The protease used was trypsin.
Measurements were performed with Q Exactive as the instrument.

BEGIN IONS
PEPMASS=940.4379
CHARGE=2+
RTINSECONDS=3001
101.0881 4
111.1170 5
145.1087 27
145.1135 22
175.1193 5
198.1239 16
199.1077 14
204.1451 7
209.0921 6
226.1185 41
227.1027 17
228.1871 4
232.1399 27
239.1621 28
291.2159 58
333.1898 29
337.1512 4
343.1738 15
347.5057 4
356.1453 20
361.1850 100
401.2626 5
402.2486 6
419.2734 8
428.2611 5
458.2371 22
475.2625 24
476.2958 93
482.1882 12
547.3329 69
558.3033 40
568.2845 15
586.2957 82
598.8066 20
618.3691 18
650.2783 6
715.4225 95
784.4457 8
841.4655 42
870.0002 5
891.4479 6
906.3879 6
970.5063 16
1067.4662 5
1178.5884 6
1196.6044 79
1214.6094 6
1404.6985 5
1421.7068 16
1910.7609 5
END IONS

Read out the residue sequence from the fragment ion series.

Since the precursor at m/z 940.4379 has charge 2+, its neutral mass is 1878.861 Da.

y series, C-terminal end first, starting from the mass of water plus a proton (19.018):
y1 291.2159: +272.1981 = K(+144.10)
y2 419.2734: +128.0575 = Q
y3 476.2958: +57.0224 = G
y4 547.3329: +71.0371 = A
y5 618.3691: +71.0362 = A
y6 715.4225: +97.0534 = P
Gap between the last y ion and the whole peptide (MH+): 1164.45 = residues not identified by this step

Take a proton (1.007) as the start and read the b series from the N-terminus:
b1 232.1399: +231.1326 = S with the terminal +144.10
b2 361.1850: +129.0451 = E
b3 458.2371: +97.0521 = P
b4 586.2957: +128.0586 = Q

From b 586.2957, y 715.4225 and the neutral mass: 579.16 = residues not identified by this step

Together the steps give [+144.1021]-SEPQ<gap 579.16>PAAGQK[+144.1021], with each open stretch written as its mass.

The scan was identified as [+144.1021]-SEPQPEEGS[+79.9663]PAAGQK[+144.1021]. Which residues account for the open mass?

579.16 = PEEGS[+79.9663] (calculated 579.158)
Its calculated mass is 1878.860 Da, and the precursor gives 1878.861.

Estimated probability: 99%
Interpreted peaks: 145.1087 (cleaved tag); 198.1239 (int(PQ-CO)); 199.1077 (int(EP-CO)); 204.1451 (a1); 209.0921 (int(EP-H2O)); 226.1185 (int(PQ)); 227.1027 (int(EP)); 232.1399 (b1); 291.2159 (y1); 333.1898 (a2); 343.1738 (b2-H2O); 356.1453 (int(PEE)); 361.1850 (b2); 401.2626 (y2-H2O); 402.2486 (y2-NH3); 419.2734 (y2); 458.2371 (b3); 476.2958 (y3); 547.3329 (y4); 558.3033 (a4); 568.2845 (b4-H2O); 586.2957 (b4); 598.8066 (y11-H3PO4++); 618.3691 (y5); 715.4225 (y6); 784.4457 (y7-H3PO4); 841.4655 (y8-H3PO4); 891.4479 (prec-H3PO4++); 970.5063 (y9-H3PO4); 1196.6044 (y11-H3PO4); 1421.7068 (y13-H3PO4)